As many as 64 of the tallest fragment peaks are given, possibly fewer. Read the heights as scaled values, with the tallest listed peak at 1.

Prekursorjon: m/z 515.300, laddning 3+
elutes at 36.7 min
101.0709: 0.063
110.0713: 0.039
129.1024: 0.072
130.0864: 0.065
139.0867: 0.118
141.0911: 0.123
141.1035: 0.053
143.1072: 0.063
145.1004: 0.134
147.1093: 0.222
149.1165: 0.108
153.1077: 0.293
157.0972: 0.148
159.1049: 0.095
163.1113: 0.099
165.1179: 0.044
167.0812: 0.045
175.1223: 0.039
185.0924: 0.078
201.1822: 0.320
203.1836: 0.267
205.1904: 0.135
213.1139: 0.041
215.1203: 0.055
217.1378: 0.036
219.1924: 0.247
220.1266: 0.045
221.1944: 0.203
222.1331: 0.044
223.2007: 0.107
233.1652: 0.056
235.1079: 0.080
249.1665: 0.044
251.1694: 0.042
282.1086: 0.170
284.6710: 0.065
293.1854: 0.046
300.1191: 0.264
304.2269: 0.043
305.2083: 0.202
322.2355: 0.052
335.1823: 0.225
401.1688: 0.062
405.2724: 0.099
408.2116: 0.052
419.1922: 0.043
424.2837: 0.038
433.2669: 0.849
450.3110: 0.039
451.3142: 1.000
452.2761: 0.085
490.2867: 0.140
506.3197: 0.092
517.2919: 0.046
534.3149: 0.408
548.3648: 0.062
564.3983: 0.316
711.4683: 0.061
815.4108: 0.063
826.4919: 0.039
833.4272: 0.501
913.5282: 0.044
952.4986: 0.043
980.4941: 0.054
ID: [iTRAQ8plex]-QTPSDFLK[iTRAQ8plex]
Match confidence: high, 99%
Modified residues: an iTRAQ 8-plex tag on the N-terminus and an iTRAQ 8-plex tag on K8
Formula: C56[13C]14H114N16[15N]2O20
Share of listed intensity explained: 52%
Cleavages seen: 7 of 7
Order not shown by the fragments: none
Peak identities:
101.0709  imm(Q)
157.0972  int PS-CO
167.0812  int PS-H2O
185.0924  int PS
282.1086  int PSD-H2O
300.1191  int PSD
305.2083  intact tag
405.2724  a1
433.2669  b1
451.3142  y1
506.3197  a2
517.2919  b2-NH3
534.3149  b2
564.3983  y2
711.4683  y3
815.4108  b5-H2O
826.4919  y4
833.4272  b5
913.5282  y5
952.4986  a6
980.4941  b6

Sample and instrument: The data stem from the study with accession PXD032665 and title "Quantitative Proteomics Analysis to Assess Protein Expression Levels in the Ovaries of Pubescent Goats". This sample is of Capra hircus origin. Conditions of this sample: strain: Anhui white goat; material: ovary; itraq mix: prepubertal and pubertal ovaries. Cleavage enzyme: trypsin. MS instrument: Q Exactive HF.